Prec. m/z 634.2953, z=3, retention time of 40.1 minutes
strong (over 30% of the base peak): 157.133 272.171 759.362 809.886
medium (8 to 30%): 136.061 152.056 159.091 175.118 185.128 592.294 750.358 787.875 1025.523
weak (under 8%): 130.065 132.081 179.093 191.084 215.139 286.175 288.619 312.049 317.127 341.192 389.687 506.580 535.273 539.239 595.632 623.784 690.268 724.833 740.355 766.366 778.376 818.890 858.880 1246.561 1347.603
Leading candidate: ALTPIRDEEWGGHS[+79.9663]PR
ID confidence: very strong
Molecular formula: C79H122N25O28P | Share of listed intensity explained: 81% | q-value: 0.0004
Ion assignments:
* 157.133 = a2
* 159.091 = imm(W)
* 175.118 = y1
* 185.128 = b2
* 215.139 = int(LT)
* 272.171 = y2
* 286.175 = b3
* 288.619 = y4 2+
* 317.127 = y5 2+
* 341.192 = y3-H3PO4
* 389.687 = y7-H3PO4 2+
* 535.273 = y5-H3PO4
* 539.239 = y13 3+
* 592.294 = y6-H3PO4
* 690.268 = y6
* 740.355 = int(PIRDEE)
* 759.362 = y13-H3PO4 2+
* 766.366 = b14-H3PO4 2+
* 778.376 = y7-H3PO4
* 809.886 = y14-H3PO4 2+
* 858.880 = y14 2+
* 1025.523 = b9

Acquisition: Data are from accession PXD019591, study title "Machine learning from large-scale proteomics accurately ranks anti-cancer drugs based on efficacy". Source species: Homo sapiens. enzyme=trypsin. Measured on Q Exactive Plus.